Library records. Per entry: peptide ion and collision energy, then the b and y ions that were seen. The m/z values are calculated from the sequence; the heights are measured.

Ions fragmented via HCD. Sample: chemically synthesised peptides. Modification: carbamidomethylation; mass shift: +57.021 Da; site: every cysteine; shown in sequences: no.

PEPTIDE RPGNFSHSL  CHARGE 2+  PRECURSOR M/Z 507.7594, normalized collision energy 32
110.071 72 H immonium
132.102 8 y1
219.134 24 y2
254.161 1 b2
330.167 2 b6^2+
356.193 11 y3
398.696 61 b7^2+
425.226 7 b4
442.212 58 b8^2+
443.225 3 y4
572.294 15 b5
659.326 100 b6
796.385 30 b7
858.410 4 y8

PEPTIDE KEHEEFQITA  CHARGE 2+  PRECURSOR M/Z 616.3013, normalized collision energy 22
191.103 39 y2
304.187 7 y3
395.204 3 b3
432.245 3 y4
464.712 27 b7^2+
521.254 79 b8^2+
524.246 3 b4
571.777 100 b9^2+
579.314 2 y5
653.289 5 b5
708.356 3 y6
800.357 6 b6
837.399 1 y7
928.416 25 b7
974.458 2 y8
1041.500 45 b8

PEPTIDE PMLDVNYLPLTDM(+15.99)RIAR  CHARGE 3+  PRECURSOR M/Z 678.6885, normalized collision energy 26
175.119 2 y1
229.101 33 b2
331.692 12 y5^2+
342.185 11 b3
457.212 14 b4
544.798 10 y9^2+
556.280 7 b5
601.340 7 y10^2+
662.377 2 y5
670.323 2 b6
682.871 11 y11^2+
739.893 37 y12^2+
789.427 31 y13^2+
833.386 1 b7
846.941 52 y14^2+
903.483 100 y15^2+
946.470 2 b8
969.003 33 y16^2+

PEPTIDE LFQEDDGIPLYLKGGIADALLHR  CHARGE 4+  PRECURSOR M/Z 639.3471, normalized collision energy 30
175.119 8 y1
213.135 3 y3^2+
261.160 20 b2
269.677 2 y4^2+
305.195 5 y5^2+
312.178 7 y2
389.218 9 b3
398.227 3 y7^2+
425.262 15 y3
476.277 3 y13^3+
511.791 3 y10^2+
518.261 3 b4
538.346 8 y4
546.323 61 y15^3+
575.838 11 y11^2+
609.383 9 y5
632.380 10 y12^2+
679.709 2 y19^3+
713.912 20 y13^2+
724.410 10 y6
765.409 4 y21^3+
766.903 2 b13^2+
770.454 9 y14^2+
795.447 12 y7
805.336 9 b7
818.980 100 y15^2+
823.925 2 b15^2+
904.033 5 y17^2+
908.531 2 y8
918.420 4 b8
961.547 4 y18^2+
965.553 5 y9
973.499 2 b18^2+
1019.060 5 y19^2+
1022.574 19 y10
1083.581 3 y20^2+
1150.669 3 y11

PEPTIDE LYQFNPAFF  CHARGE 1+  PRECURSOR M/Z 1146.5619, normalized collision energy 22
277.155 2 b2
313.155 4 y2
405.213 17 b3
481.245 72 y4
552.282 9 b4
595.287 28 y5
666.325 70 b5
742.356 10 y6
763.377 7 b6
834.414 38 b7
870.414 13 y7
981.483 100 b8

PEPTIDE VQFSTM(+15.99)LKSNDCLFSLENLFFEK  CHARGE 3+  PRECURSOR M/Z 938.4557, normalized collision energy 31
147.113 15 y1
228.134 100 b2
276.155 16 y2
375.203 18 b3
423.224 35 y3
462.235 4 b4
563.282 2 b5
570.292 32 y4
634.303 6 b11^2+
683.376 11 y5
773.884 2 y12^2+
797.419 20 y6
823.402 4 b7
831.398 3 y13^2+
926.462 26 y7
951.497 2 b8
995.983 3 y16^2+
1039.546 18 y8
1126.578 41 y9
1152.572 3 b10
1220.082 2 y20^2+
1267.599 2 b11
1273.646 28 y10
1293.616 4 y21^2+
1427.629 3 b12
1546.761 5 y12
1661.788 2 y13
1862.863 3 y15

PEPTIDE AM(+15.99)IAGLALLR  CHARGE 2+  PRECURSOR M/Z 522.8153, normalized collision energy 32
175.119 12 y1
219.080 76 b2
288.203 4 y2
332.164 24 b3
401.287 4 y3
403.201 3 b4
460.222 2 b5
472.324 13 y4
585.408 7 y5
642.430 59 y6
713.467 92 y7
826.551 100 y8

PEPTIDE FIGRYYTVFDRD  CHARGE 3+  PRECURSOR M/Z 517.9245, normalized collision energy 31
261.160 3 b2
276.624 2 y4^2+
290.146 9 y2
405.173 7 y3
474.282 1 b4
552.241 36 y4
646.307 100 y10^2+
651.310 13 y5
702.849 24 y11^2+
752.357 7 y6
800.409 3 b6
901.457 6 b7
1078.484 1 y8

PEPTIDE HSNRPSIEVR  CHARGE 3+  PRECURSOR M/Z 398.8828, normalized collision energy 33
175.119 23 y1
225.098 8 b2
248.125 6 b4^2+
274.187 49 y2
340.167 4 b6^2+
350.703 4 y6^2+
396.709 3 b7^2+
403.230 9 y3
428.754 2 y7^2+
461.230 10 b8^2+
485.775 13 y8^2+
510.765 2 b9^2+
516.314 6 y4
529.291 100 y9^2+
603.346 9 y5
700.399 33 y6
921.454 2 b8

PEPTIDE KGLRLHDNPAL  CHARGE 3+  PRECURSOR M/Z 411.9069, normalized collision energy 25
132.102 9 y1
300.192 1 y3
410.743 2 b7^2+
467.764 100 b8^2+
468.257 43 y8^2+
516.291 10 b9^2+
551.809 30 b10^2+

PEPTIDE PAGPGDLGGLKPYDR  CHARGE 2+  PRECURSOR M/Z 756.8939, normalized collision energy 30
169.097 9 b2
175.119 28 y1
226.119 13 b3
380.193 5 b5
453.246 1 y8^2+
495.220 22 b6
509.788 10 y9^2+
550.262 47 y4
567.301 1 y10^2+
595.812 2 y11^2+
608.304 5 b7
644.338 40 y12^2+
665.325 3 b8
672.849 100 y13^2+
678.357 14 y5
708.367 34 y14^2+
722.347 1 b9
791.441 5 y6
835.431 6 b10
848.462 12 y7
905.484 39 y8
963.526 10 b11
1018.568 30 y9
1133.595 6 y10
1190.616 6 y11
1287.669 10 y12
1338.669 10 b14
1344.691 10 y13
1415.728 5 y14

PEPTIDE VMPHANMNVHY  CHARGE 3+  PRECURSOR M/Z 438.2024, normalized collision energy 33
182.081 16 y1
231.116 10 b2
319.140 100 y2
418.208 9 y3
493.219 69 y8^2+
532.251 9 y4
541.745 26 y9^2+
607.266 2 y10^2+
663.292 8 y5
848.372 42 y7
895.391 5 b8
985.431 11 y8